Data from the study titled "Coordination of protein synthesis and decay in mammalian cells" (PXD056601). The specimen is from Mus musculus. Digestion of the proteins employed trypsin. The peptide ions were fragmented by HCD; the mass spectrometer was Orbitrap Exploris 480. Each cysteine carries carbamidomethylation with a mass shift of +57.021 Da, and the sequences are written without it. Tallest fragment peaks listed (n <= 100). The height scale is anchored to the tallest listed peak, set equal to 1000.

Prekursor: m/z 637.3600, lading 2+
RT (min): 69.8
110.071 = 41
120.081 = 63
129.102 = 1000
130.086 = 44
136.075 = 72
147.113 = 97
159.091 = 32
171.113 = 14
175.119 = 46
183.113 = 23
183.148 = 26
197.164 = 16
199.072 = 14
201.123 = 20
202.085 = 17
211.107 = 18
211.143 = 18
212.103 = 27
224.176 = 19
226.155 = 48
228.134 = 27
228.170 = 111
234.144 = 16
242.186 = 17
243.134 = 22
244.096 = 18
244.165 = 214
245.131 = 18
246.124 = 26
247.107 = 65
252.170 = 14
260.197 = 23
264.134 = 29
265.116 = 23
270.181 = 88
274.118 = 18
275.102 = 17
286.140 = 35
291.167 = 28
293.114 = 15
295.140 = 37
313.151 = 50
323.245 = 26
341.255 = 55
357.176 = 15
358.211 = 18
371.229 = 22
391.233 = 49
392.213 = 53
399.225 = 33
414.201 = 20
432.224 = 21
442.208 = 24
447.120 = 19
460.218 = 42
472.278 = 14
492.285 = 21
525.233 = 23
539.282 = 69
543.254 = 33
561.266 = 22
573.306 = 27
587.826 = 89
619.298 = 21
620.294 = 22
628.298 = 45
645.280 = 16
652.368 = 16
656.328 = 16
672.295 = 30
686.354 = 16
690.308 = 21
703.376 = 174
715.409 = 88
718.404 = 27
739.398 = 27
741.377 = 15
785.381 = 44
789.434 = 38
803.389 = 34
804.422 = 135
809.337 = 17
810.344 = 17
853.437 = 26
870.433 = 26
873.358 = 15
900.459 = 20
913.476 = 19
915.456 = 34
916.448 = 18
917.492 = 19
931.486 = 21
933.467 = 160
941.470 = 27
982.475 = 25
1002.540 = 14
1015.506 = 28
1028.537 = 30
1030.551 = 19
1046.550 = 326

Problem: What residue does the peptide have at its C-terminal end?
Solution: Lysine, written K.

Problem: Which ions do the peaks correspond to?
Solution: y1 +K at 147.113, y2 +P at 244.165, y3 +F at 391.233, y4 +T at 492.285, y6 +PN at 703.376, y7 +T at 804.422, y8 +E at 933.467, y9 +L at 1046.550, y10 2+ +K at 587.826, b2 +VK at 228.170, b3 +L at 341.255, b9 at 1030.551, y1-H2O at 129.102, y1-NH3 at 130.086, y2-H2O at 226.155, y6-NH3 at 686.354, y8-H2O at 915.456, y8-NH3 at 916.448, y9-H2O at 1028.537, b2-NH3 at 211.143, b3-H2O at 323.245, internal TPN-H2O at 295.140, internal TPN at 313.151, internal KLE at 371.229, internal TPNT at 414.201, internal PNTF at 460.218, internal KLET at 472.278, immonium F at 120.081

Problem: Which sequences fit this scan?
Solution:
  VKLETPNTFPK [near certain]

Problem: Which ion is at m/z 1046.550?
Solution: m/z 1046.550 represents y9, namely the last 9 residues (LETPNTFPK), charge 1+.

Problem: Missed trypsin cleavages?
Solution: 1 altogether: after K2.